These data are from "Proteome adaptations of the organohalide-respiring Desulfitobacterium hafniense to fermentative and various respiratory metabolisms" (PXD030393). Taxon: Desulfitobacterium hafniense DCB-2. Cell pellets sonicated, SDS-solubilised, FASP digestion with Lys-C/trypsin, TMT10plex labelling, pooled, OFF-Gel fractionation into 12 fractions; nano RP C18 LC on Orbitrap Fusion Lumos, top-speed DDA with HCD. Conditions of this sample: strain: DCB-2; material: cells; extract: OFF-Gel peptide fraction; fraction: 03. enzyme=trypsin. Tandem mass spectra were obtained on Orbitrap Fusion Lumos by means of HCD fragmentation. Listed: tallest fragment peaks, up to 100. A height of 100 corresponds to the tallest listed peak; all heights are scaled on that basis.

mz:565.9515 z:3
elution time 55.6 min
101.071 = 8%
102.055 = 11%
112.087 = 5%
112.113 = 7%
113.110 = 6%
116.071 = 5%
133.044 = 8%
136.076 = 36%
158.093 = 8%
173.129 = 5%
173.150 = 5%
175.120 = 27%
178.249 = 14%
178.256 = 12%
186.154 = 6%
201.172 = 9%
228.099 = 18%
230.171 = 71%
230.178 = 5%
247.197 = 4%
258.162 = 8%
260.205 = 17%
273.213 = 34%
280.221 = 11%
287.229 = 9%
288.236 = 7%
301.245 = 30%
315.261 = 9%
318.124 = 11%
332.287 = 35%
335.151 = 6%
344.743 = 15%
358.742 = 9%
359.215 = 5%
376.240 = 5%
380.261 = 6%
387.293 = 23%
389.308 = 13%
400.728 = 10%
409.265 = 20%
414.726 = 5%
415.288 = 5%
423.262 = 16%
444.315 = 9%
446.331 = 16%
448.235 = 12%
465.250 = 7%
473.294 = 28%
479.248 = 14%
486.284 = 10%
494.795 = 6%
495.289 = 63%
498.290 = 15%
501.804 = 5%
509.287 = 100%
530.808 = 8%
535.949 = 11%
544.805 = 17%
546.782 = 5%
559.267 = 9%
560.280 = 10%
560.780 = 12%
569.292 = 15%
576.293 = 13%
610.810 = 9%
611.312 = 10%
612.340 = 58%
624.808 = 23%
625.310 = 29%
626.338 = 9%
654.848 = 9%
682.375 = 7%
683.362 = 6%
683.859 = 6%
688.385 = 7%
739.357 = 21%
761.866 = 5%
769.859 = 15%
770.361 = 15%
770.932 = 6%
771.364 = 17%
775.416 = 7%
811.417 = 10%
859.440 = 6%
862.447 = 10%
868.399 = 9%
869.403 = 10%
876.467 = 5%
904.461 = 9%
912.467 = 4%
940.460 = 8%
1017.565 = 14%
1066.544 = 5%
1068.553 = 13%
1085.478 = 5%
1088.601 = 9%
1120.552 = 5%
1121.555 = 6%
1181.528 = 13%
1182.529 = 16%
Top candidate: (+229.16)-ERPSEEYQLC(+57.02)R
Confidence: confident, 99%
Other possibilities: none in contention
Modified residues: a TMT 6/10/11-plex tag on the N-terminus and carbamidomethylation on C10
Formula: C68[13C]4H115N20[15N]O24S
Theoretical neutral mass: 1694.8249 Da
Mass error: +4.6 ppm
Intensity explained: 33%
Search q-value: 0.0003
From protein: AAA ATPase central domain protein (Dhaf_3309, B8G2H7)
Organism: Desulfitobacterium hafniense
Order not fixed by the main ion series: P3-E5
Identified fragments:
101.07  imm Q
102.06  imm E
112.09  imm R-17
133.04  imm C(cam)
136.08  imm Y
158.09  y1-17
175.12  y1
230.17  whole tag
258.16  b2(2+)
318.12  y2-17
335.15  y2
359.22  b1
414.73  b5(2+)
448.24  y3
479.25  b6(2+)
498.29  b2-17
559.27  y4-17
560.28  precursor-17(3+)
560.78  b7(2+)
576.29  y4
624.81  b8(2+)
625.31  b8(2+) 13C
682.38  b4-17
739.36  y5
811.42  b5-17
868.40  y6
869.40  y6 13C
940.46  b6-17
1120.55  b7
1121.56  b7 13C
1181.53  y9
1182.53  y9 13C